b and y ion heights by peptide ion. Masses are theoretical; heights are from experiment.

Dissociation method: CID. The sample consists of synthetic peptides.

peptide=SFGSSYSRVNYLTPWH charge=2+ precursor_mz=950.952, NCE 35
[
1745.828: 20 b15
1666.797: 1 y14
1559.749: 1 b14
1522.744: 1 y12
1462.696: 100 b13
1435.712: 5 y11
1361.648: 33 b12
1272.648: 4 y10
1248.564: 13 b11
1185.616: 1 y9
1085.501: 9 b10
1029.515: 3 y8
971.458: 8 b9
930.447: 9 y7
907.436: 13 y15^2
873.418: 8 b15^2
872.390: 10 b8
833.902: 8 y14^2
816.404: 12 y6
805.392: 6 y13^2
780.378: 7 b14^2
761.875: 5 y12^2
731.852: 2 b13^2
718.359: 3 y11^2
716.289: 1 b7
681.328: 2 b12^2
653.341: 4 y5
629.257: 2 b6
593.312: 1 y9^2
543.254: 1 b10^2
540.257: 17 y4
515.261: 1 y8^2
486.233: 1 b9^2
466.193: 1 b5
439.209: 48 y3
379.161: 1 b4
342.156: 6 y2
292.129: 1 b3
]

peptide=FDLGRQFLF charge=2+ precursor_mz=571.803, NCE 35
[
995.531: 2 y8
977.520: 29 b8
880.504: 8 y7
864.436: 15 b7
767.420: 9 y6
717.368: 5 b6
710.398: 1 y5
589.309: 4 b5
554.297: 26 y4
498.269: 6 y8^2
489.264: 100 b8^2
440.756: 18 y7^2
432.722: 7 b7^2
426.239: 2 y3
384.214: 1 y6^2
376.187: 3 b3
359.188: 1 b6^2
295.158: 1 b5^2
279.170: 7 y2
263.103: 5 b2
166.086: 4 y1
]

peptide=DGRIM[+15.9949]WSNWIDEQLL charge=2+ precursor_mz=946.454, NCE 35
[
1760.806: 1 b14
1647.722: 2 b13
1563.751: 1 y12
1519.663: 6 b12
1450.667: 2 y11
1390.621: 7 b11
1303.632: 4 y10
1275.594: 30 b10
1162.510: 13 b9
1117.552: 3 y9
1030.520: 3 y8
976.431: 9 b8
916.477: 6 y7
888.941: 1 y14^2
880.907: 100 b14^2
862.388: 7 b7
860.430: 1 y13^2
824.365: 31 b13^2
775.356: 10 b6
760.335: 8 b12^2
730.398: 4 y6
695.814: 3 b11^2
638.301: 2 b10^2
617.314: 3 y5
589.276: 6 b5
581.759: 2 b9^2
502.287: 1 y4
488.719: 1 b8^2
442.241: 2 b4
431.697: 1 b7^2
373.245: 6 y3
329.157: 1 b3
]

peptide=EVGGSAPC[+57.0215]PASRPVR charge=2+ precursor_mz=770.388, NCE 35
[
1410.727: 1 y14
1365.658: 16 b14
1311.659: 1 y13
1266.590: 1 b13
1254.637: 1 y12
1197.616: 1 y11
1169.537: 12 b12
1110.584: 1 y10
1039.547: 10 y9
1013.436: 1 b11
942.494: 2 y8
926.404: 3 b10
855.367: 1 b9
782.463: 6 y7
758.314: 2 b8
705.867: 100 y14^2
685.410: 1 y6
683.333: 1 b14^2
656.333: 14 y13^2
633.798: 1 b13^2
627.822: 5 y12^2
614.373: 2 y5
599.311: 5 y11^2
598.283: 2 b7
585.272: 1 b12^2
555.795: 10 y10^2
527.341: 1 y4
520.277: 17 y9^2
501.230: 2 b6
471.751: 1 y8^2
430.193: 1 b5
391.735: 2 y7^2
371.240: 15 y3
343.161: 1 b4
286.140: 1 b3
229.118: 1 b2
]

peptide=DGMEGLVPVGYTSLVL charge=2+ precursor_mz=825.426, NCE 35
[
1518.751: 1 b15
1419.682: 8 b14
1346.757: 1 y13
1306.598: 1 b13
1219.566: 1 b12
1217.714: 3 y12
1160.693: 1 y11
1118.519: 1 b11
1047.609: 13 y10
955.455: 2 b10
948.540: 86 y9
898.434: 19 b9
851.487: 1 y8
799.365: 10 b8
752.419: 20 y7
702.313: 100 b7
695.397: 3 y6
603.244: 24 b6
532.334: 1 y5
490.160: 1 b5
433.139: 2 b4
431.286: 1 y4
344.254: 1 y3
304.096: 1 b3
]

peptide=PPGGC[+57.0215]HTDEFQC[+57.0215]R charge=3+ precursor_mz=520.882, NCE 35
[
1226.490: 1 b11
1098.431: 1 b10
1092.453: 1 y8
955.394: 6 y7
951.362: 2 b9
854.346: 17 y6
822.320: 1 b8
739.319: 20 y5
732.293: 100 y12^2
707.293: 2 b7
693.764: 2 b12^2
683.767: 19 y11^2
655.256: 2 y10^2
626.745: 1 y9^2
613.748: 3 b11^2
610.277: 15 y4
606.245: 14 b6
549.719: 5 b10^2
478.201: 6 y7^2
476.185: 18 b9^2
469.186: 4 b5
463.208: 12 y3
427.677: 2 y6^2
411.664: 27 b8^2
370.163: 1 y5^2
354.150: 16 b7^2
335.150: 5 y2
309.156: 1 b4
305.642: 2 y4^2
303.626: 7 b6^2
252.134: 1 b3
232.108: 1 y3^2
195.113: 1 b2
175.119: 2 y1
]

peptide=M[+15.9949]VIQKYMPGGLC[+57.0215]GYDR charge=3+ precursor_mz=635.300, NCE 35
[
1394.663: 1 b12
1234.632: 1 b11
1121.548: 1 b10
1064.527: 3 b9
1007.505: 5 b8
994.441: 20 y9
910.453: 30 b7
878.929: 4 y15^2
865.391: 14 b15^2
840.367: 8 y7
783.345: 2 y6
779.412: 11 b6
772.853: 18 y13^2
726.346: 2 b13^2
708.824: 4 y12^2
697.835: 9 b12^2
670.261: 17 y5
617.820: 100 b11^2
563.244: 9 y10^2
561.278: 7 b10^2
510.231: 9 y4
504.256: 17 b8^2
497.724: 56 y9^2
488.254: 6 b4
455.730: 7 b7^2
453.209: 4 y3
449.198: 5 y8^2
420.687: 5 y7^2
392.176: 4 y6^2
390.210: 2 b6^2
360.195: 8 b3
335.634: 5 y5^2
290.146: 5 y2
255.619: 1 y4^2
247.111: 1 b2
227.108: 3 y3^2
]